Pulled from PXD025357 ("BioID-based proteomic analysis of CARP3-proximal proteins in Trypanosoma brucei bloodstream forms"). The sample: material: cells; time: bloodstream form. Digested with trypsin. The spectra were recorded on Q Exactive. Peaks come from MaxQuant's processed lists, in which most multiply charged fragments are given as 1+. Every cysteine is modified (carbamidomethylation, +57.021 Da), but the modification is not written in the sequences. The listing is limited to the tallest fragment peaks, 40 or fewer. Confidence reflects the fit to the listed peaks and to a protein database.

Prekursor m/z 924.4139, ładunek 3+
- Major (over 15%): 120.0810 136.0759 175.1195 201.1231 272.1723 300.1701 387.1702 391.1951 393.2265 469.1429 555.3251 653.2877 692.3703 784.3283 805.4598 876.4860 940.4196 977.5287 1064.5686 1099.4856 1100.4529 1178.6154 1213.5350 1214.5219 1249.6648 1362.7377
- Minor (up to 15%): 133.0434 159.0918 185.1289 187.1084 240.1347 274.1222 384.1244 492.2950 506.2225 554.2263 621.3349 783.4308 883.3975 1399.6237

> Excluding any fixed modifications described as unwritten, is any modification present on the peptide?
None to report.

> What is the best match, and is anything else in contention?
LCHPALYEDCLSVLCGVMFDSER [99%]

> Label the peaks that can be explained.
1100.45 (y9); 940.42 (y8); 784.33 (y6); 1213.54 (y10); 653.29 (y5); 136.08 (immonium Y); 175.12 (y1); 391.20 (y3); 120.08 (immonium F); 201.12 (LS internal); 1099.49 (b9); 1399.62 (y12); 133.04 (immonium C(cam)); 185.13 (AL internal); 883.40 (y7); 506.22 (y4); 187.11 (SV internal); 274.12 (b2)

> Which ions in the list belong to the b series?
b2 and b9.

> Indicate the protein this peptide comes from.
Guanine nucleotide-binding beta subunit-like protein (Tb11.02.2510, Q385S8), residues 66 to 88.

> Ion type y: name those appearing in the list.
y1, y3, y4, y5, y6, y7, y8, y9, y10 and y12.